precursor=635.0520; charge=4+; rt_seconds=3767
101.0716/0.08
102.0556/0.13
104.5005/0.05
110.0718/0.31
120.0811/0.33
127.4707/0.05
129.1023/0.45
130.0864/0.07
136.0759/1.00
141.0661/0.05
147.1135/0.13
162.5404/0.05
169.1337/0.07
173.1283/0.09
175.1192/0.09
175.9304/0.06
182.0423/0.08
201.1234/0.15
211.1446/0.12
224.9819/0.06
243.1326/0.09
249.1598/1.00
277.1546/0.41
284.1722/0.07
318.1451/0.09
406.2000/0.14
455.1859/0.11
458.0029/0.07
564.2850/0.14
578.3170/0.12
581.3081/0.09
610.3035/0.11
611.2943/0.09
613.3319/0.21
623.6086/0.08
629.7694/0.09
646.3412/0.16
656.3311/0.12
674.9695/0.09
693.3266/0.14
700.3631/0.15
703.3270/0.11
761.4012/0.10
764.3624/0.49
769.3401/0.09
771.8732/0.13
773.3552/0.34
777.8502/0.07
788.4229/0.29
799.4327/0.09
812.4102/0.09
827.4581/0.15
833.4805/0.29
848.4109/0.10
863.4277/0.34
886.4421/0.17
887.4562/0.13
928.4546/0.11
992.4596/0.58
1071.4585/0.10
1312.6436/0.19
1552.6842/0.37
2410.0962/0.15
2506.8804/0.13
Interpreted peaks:
ion	m/z
Y immonium	136.08
y1-H2O	129.10
b13	1552.68
y5	773.36
F immonium	120.08
H immonium	110.07
y6	886.44
y1	147.11
E immonium	102.06
b2-NH3	211.14
b12(2+)	703.33
y4	610.30
y2	284.17
y1-NH3	130.09
Sequence: KVETDKDPEFSEM[Oxidation]VLYYYHK, 0.90
Modifications: oxidation on M13; Formula: C116H169N25O37S; Intensity explained: 32%; Order taken from the database: K1-E12

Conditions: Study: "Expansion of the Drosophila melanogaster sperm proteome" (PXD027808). This sample is of Drosophila melanogaster origin. Recorded for this sample: strain: w1118; material: sperm from seminal vesicles; time: 7 days old; medium: cornmeal medium. Proteolysis was carried out with trypsin. Acquisition instrument: Q Exactive.